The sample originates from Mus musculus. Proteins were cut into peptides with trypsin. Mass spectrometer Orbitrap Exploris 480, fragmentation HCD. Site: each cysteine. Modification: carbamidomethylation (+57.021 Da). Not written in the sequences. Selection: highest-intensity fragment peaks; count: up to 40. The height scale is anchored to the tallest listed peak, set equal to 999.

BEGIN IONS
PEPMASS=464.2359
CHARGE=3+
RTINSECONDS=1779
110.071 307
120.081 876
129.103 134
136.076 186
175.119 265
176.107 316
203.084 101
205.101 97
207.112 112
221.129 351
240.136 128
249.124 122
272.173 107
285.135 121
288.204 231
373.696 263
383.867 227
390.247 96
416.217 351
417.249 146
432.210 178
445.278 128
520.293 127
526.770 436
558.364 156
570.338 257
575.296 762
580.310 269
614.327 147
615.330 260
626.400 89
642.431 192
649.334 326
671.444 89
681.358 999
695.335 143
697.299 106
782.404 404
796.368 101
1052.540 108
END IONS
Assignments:
110.071 imm(H)
175.119 y1
288.204 y2
383.867 y10 3+
416.217 y11 3+
526.770 y9 2+
575.296 y10 2+
1052.540 y9
Possible sequences: {"SGPPPADLCHALR": 0.70}
Precursor neutral mass: 1389.686 Da